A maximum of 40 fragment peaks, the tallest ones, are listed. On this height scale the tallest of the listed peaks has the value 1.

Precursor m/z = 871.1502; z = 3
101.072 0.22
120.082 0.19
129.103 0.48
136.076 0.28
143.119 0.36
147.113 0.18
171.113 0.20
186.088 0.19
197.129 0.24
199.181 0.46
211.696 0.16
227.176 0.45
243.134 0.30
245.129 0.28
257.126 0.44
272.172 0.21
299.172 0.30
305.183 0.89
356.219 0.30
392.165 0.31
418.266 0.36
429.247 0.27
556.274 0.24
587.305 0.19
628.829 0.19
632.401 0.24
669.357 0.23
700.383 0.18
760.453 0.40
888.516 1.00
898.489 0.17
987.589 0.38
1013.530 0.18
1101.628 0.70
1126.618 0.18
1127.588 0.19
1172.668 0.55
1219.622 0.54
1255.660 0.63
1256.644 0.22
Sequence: GIQQEIKSEIEIAANVQQTLLGTK 99%
Elemental formula: C113H195N31O39
Precursor mass error: +2.3 ppm
Intensity explained: 73%
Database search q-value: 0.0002
Source protein: Phosphoserine phosphatase RsbU (rsbU, P40399)
Neutral mass: 2610.429 Da
Order not shown by the fragments: G1-I2, Q4-E5, K7-E9, I12-A13, T19-L20, G22-T23
Marked peaks:
* 101.072 = imm. Q
* 129.103 = y1-H2O
* 143.119 = a2
* 147.113 = y1
* 171.113 = b2
* 186.088 = int(AN)
* 199.181 = int(LL-CO)
* 227.176 = int(LL)
* 243.134 = int(EI)
* 257.126 = int(QQ)
* 299.172 = b3
* 305.183 = y3
* 356.219 = int(IEI)
* 418.266 = y4
* 556.274 = b5
* 632.401 = y6
* 669.357 = b6
* 760.453 = y7
* 888.516 = y8
* 987.589 = y9
* 1013.530 = b9
* 1101.628 = y10
* 1126.618 = b10
* 1172.668 = y11
* 1255.660 = b11

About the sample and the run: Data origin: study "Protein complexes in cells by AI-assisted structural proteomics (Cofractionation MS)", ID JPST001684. The biological material was derived from Bacillus subtilis subsp. subtilis str. 168. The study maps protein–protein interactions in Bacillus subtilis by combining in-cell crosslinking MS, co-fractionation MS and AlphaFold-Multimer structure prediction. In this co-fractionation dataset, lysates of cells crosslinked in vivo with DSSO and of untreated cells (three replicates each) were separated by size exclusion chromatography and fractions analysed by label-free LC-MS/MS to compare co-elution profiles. Conditions of this sample: strain: 168. The protease used was trypsin. The spectra were recorded on Q Exactive.